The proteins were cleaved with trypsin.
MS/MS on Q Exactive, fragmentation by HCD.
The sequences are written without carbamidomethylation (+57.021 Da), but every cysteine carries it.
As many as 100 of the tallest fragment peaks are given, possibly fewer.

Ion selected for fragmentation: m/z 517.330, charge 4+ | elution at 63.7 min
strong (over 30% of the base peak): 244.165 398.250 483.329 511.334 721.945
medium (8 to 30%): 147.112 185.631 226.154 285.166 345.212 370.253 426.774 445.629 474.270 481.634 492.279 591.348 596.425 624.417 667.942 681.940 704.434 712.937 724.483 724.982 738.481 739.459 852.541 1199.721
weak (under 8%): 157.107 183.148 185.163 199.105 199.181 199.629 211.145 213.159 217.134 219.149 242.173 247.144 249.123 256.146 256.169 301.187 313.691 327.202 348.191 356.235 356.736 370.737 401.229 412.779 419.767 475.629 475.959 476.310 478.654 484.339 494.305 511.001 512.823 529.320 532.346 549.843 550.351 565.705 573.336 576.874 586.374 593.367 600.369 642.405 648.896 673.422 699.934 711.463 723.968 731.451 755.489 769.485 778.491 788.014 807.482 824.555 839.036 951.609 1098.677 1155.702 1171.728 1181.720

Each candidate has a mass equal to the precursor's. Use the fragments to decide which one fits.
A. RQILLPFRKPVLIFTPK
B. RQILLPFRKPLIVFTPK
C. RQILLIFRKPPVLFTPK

Answer: B (RQILLPFRKPLIVFTPK). Counting the matched b and y ions gives 17 for A, 21 for B and 16 for C.

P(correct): 0.99
Annotation:
147.112,y1
183.148,internal LP-CO
185.163,internal IV-CO
199.105,internal TP
199.629,b3 2+
211.145,internal LP
213.159,internal IV
219.149,internal VF-CO
226.154,y2-H2O
244.165,y2
247.144,internal VF
249.123,internal FT
256.169,b4 2+
285.166,b2
327.202,y3-H2O
345.212,y3
348.191,internal VFT
370.253,a3
398.250,b3
401.229,internal PFR
474.270,y4-H2O
481.634,y12 3+
492.279,y4
494.305,b4-NH3
511.334,b4
512.823,b8 2+
529.320,internal PFRK
573.336,y5-H2O
576.874,b9 2+
591.348,y5
596.425,a5
624.417,b5
673.422,y11 2+
681.940,b11 2+
704.434,y6
712.937,y12-H2O 2+
721.945,y12 2+
738.481,b12 2+
739.459,internal PFRKPL
769.485,y13-H2O 2+
778.491,y13 2+
788.014,b13 2+
852.541,b14-H2O 2+